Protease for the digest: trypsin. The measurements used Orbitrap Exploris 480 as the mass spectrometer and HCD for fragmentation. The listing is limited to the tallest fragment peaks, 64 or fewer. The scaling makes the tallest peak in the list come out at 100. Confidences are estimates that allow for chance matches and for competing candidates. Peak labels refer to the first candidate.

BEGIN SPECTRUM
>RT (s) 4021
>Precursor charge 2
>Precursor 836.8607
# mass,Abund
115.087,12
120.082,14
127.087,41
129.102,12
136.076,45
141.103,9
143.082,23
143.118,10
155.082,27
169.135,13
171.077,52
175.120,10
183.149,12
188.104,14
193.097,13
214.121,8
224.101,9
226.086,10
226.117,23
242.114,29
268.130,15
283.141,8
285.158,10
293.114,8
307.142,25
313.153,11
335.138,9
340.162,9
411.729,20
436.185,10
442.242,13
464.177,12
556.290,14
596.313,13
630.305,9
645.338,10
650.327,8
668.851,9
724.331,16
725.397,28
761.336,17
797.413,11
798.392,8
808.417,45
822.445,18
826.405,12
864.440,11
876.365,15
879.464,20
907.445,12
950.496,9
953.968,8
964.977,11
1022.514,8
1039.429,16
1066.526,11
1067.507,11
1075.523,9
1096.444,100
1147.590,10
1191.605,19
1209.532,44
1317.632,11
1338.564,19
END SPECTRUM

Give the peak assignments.
175.120,y1+
761.336,y5+
876.365,y6+
1039.429,y7+
1096.444,y8+
1209.532,y9+
1338.564,y10+
335.138,b4+
464.177,b5+
307.142,a4+
436.185,a5+
136.076,imm(Y)

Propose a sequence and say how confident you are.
{"GGGYEIGYDMEYYR": 0.99}

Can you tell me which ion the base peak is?
The peak at m/z 1096.444 comes from y8+, that is, the last 8 residues (GYDMEYYR), charge 1+.

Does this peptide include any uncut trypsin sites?
Missed cleavages: none.

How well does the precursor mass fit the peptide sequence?
That is an error of +11.5 ppm, since the calculated m/z is 836.8510.